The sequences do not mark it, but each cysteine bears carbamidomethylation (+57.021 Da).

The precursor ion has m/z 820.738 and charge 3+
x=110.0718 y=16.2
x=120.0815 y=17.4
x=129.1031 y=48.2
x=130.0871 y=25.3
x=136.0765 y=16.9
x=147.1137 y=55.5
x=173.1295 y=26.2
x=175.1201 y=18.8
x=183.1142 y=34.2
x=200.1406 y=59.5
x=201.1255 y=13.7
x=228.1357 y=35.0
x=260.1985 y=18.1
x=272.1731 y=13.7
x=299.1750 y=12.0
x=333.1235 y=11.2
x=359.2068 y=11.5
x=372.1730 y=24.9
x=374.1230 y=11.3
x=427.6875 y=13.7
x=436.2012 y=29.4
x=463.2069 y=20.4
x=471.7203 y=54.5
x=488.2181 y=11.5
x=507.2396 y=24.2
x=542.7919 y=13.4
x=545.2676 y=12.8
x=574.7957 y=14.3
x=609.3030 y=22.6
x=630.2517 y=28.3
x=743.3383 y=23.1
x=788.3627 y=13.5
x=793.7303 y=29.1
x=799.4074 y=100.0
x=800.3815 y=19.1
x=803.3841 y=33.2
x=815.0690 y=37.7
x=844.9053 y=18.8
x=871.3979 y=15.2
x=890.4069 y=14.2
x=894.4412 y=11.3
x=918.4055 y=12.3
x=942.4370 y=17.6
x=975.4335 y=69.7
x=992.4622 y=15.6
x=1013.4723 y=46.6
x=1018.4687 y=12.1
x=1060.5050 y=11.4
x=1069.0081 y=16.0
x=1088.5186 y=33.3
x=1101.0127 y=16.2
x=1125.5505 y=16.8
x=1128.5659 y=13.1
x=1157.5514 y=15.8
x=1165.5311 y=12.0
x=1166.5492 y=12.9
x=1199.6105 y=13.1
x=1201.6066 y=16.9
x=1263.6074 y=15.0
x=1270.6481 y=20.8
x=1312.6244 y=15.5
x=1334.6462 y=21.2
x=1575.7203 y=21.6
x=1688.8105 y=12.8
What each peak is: none
Putative peptide: no reliable match
Neutral mass: 2459.192 Da

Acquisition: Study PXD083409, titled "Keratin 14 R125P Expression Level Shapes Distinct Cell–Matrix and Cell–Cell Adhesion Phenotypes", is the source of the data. The analysed material came from Homo sapiens. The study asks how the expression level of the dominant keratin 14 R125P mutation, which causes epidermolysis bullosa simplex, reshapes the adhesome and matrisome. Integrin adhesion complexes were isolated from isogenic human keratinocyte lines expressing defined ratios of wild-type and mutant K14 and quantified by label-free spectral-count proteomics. Cells grown 72 h, crosslinked with DTBP, lysed in RIPA, cell bodies washed off, adhesion complexes scraped, acetone-precipitated, in-gel trypsin digested; nanoLC-MS/MS (UltiMate 3000, Q Exactive HF, 60 min gradient), Mascot/Scaffold spectral counting. Sample details: material: integrin adhesion complexes from keratinocytes; time: 72 h culture; extract: DTBP-crosslinked integrin adhesion complex isolation, in-gel trypsin digestion. Enzymatic digestion was performed using trypsin. These spectra were measured on Q Exactive HF.